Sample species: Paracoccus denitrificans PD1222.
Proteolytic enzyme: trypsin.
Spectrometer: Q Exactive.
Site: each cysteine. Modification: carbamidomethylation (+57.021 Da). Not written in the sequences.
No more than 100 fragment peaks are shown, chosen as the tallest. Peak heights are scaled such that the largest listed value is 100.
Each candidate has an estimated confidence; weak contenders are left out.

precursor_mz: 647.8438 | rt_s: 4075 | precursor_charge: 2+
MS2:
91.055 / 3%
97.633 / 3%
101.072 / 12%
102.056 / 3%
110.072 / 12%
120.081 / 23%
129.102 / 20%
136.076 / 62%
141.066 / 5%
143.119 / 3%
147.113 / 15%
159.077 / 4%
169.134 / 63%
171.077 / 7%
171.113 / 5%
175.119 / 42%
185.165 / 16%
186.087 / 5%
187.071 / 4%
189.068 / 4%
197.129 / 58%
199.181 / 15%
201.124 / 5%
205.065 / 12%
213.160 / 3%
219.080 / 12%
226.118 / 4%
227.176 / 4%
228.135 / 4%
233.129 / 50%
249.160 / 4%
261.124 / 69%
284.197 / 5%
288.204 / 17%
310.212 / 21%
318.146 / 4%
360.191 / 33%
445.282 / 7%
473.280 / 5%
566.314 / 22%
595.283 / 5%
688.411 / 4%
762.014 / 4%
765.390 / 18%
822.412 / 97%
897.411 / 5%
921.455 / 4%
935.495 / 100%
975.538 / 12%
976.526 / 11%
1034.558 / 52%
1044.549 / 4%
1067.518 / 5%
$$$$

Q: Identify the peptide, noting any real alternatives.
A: YPVLGGLYQER (prob. 99%)

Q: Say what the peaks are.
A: 175.119 is y1 +R; 595.283 is y4 +YQE; 765.390 is y6 +GL; 822.412 is y7 +G; 935.495 is y8 +L; 1034.558 is y9 +V; 566.314 is y10^2+ +P; 261.124 is b2 +YP; 360.191 is b3 +V; 473.280 is b4 +L; 233.129 is a2; 445.282 is a4; 143.119 is int LG-CO; 169.134 is int PV-CO; 171.113 is int LG; 185.165 is int VL-CO; 197.129 is int PV; 213.160 is int VL; 228.135 is int LGG; 310.212 is int PVL; 101.072 is imm Q; 102.056 is imm E; 136.076 is imm Y

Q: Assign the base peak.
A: The peak at m/z 935.495 is the ion y8, which here means the last 8 residues (LGGLYQER), charge 1+.

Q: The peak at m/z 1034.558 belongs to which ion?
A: The peak at m/z 1034.558 belongs to y9, i.e. the last 9 residues (VLGGLYQER), charge 1+.

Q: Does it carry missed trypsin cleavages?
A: No.

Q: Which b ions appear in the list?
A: b2, b3 and b4.